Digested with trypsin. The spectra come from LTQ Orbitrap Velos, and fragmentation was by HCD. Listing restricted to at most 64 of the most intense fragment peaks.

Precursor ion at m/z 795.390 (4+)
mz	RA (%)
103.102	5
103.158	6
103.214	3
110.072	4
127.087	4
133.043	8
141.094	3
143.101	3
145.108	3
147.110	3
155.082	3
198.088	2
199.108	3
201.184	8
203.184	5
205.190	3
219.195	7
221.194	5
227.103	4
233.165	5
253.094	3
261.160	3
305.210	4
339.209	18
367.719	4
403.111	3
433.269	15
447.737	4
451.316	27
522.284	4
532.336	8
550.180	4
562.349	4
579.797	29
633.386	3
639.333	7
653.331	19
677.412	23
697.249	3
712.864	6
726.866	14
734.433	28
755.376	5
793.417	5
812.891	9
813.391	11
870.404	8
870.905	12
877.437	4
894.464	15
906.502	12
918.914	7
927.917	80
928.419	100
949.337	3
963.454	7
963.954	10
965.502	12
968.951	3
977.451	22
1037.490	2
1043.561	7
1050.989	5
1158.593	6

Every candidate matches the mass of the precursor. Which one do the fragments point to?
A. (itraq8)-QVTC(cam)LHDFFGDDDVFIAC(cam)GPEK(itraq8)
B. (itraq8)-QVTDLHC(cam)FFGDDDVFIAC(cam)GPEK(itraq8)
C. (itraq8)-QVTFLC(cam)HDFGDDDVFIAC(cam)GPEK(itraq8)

A, namely (itraq8)-QVTC(cam)LHDFFGDDDVFIAC(cam)GPEK(itraq8). Tally of matched b and y ions: 25 for A, 21 for B and 19 for C.

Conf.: near certain
Annotated peaks: 110.072: imm H | 127.087: internal-GP-CO | 133.043: imm C(cam) | 155.082: internal-GP | 199.108: internal-PE-CO | 227.103: internal-PE | 233.165: internal-FI-CO | 253.094: internal-HD | 261.160: internal-FI | 305.210: cleaved tag | 339.209: y3++ | 367.719: y4++ | 403.111: internal-GDDD | 433.269: b1+ | 447.737: y5++ | 451.316: y1+ | 522.284: b6++ | 532.336: b2+ | 562.349: y2-H2O+ | 579.797: b7++ | 633.386: b3+ | 653.331: b8++ | 677.412: y3+ | 726.866: b9++ | 734.433: y4+ | 755.376: b10++ | 793.417: b4+ | 812.891: b11++ | 813.391: b11++ M+1 | 870.404: b12++ | 870.905: b12++ M+1 | 877.437: y5-NH3+ | 894.464: y5+ | 906.502: b5+ | 918.914: b13-H2O++ | 927.917: b13++ | 928.419: b13++ M+1 | 965.502: y6+ | 977.451: b14++ | 1043.561: b6+ | 1050.989: b15++ | 1158.593: b7+